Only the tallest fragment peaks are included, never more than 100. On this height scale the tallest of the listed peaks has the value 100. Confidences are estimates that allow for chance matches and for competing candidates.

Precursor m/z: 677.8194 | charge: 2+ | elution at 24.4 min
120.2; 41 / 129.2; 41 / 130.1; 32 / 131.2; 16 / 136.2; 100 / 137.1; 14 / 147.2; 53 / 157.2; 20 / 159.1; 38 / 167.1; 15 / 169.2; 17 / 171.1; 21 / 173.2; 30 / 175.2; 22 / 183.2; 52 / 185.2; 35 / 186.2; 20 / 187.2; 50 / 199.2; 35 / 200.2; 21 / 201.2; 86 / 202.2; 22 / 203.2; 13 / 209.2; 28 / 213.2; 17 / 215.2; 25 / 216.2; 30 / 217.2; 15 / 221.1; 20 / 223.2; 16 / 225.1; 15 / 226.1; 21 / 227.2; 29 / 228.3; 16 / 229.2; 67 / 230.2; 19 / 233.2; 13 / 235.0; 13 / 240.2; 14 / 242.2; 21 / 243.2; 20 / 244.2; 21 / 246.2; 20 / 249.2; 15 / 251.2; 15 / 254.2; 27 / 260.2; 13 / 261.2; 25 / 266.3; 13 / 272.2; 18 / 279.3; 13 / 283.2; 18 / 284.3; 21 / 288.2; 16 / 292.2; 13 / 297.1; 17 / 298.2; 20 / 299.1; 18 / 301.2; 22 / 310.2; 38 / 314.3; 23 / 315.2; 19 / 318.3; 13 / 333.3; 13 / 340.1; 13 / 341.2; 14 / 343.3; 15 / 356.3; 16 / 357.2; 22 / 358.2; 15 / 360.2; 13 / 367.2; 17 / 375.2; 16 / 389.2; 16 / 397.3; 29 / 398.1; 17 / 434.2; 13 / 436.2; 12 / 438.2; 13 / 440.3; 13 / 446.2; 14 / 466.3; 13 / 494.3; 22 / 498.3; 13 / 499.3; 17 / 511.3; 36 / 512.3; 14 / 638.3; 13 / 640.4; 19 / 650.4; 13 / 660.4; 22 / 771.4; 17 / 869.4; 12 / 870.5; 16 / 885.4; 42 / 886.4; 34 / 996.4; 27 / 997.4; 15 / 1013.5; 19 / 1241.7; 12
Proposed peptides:
#1 IDIQNMENSYK - 99%
Modifications: none; Calculated monoisotopic mass: 1353.6235 Da; Bonds covered: 10 of 10; Observed mass: 1353.624 Da
Explained peaks: 129.2 is y1-H2O | 136.2 is immonium Y | 147.2 is y1 | 201.2 is a2 | 229.2 is b2 | 310.2 is y2 | 314.3 is a3 | 397.3 is y3 | 494.3 is y4-NH3 | 511.3 is y4 | 512.3 is y4 iso1 | 640.4 is y5 | 771.4 is y6 | 885.4 is y7 | 996.4 is y8-NH3 | 997.4 is y8-NH3 iso1 | 1013.5 is y8 | 1241.7 is y10

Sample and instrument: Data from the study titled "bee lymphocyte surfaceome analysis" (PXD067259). Taxonomy: Apis mellifera. Conditions of this sample: material: hemocytes; extract: cell-surface tryptic shaving peptides. The enzyme used for digestion was trypsin. Instrument: Orbitrap Exploris 240 (fragmentation by HCD). Fragment m/z values are accurate only to about 0.5.